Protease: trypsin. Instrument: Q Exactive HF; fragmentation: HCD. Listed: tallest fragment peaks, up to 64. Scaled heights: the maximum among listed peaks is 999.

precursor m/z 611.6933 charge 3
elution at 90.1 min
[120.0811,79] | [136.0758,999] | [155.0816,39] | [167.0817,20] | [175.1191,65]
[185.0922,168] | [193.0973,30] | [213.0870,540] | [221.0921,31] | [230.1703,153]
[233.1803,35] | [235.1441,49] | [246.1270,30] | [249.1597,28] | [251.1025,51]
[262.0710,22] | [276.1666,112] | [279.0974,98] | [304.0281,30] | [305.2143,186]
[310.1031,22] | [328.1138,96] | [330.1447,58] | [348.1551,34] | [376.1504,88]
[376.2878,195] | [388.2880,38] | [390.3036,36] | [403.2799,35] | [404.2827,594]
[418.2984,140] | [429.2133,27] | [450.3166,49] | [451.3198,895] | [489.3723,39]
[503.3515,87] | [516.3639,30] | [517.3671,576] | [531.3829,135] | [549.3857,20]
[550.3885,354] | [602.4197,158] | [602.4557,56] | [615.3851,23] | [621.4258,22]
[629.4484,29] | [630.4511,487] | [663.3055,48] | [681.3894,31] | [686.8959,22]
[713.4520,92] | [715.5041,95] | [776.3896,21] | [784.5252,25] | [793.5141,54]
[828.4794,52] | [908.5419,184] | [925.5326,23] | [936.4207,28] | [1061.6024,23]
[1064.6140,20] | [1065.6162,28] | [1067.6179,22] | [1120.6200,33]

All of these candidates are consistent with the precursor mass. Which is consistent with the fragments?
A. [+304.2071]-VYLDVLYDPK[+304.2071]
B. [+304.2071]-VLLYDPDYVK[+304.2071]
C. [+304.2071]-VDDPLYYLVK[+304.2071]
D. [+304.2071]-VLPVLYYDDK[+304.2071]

Chosen: B ([+304.2071]-VLLYDPDYVK[+304.2071]). How many b and y ions match? 2 for A, 11 for B, 3 for C and 3 for D.

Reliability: almost certain
Labelled peaks: 136.0758 is Y immonium, 185.0922 is int(DP-CO), 213.0870 is int(DP), 251.1025 is int(YD-CO), 279.0974 is int(YD), 305.2143 is intact tag, 328.1138 is int(DPD), 376.1504 is int(YDP), 376.2878 is a1, 404.2827 is b1, 451.3198 is y1, 489.3723 is a2, 517.3671 is b2, 550.3885 is y2, 602.4557 is a3, 630.4511 is b3, 713.4520 is y3, 793.5141 is b4, 828.4794 is y4, 908.5419 is b5, 925.5326 is y5, 1120.6200 is b7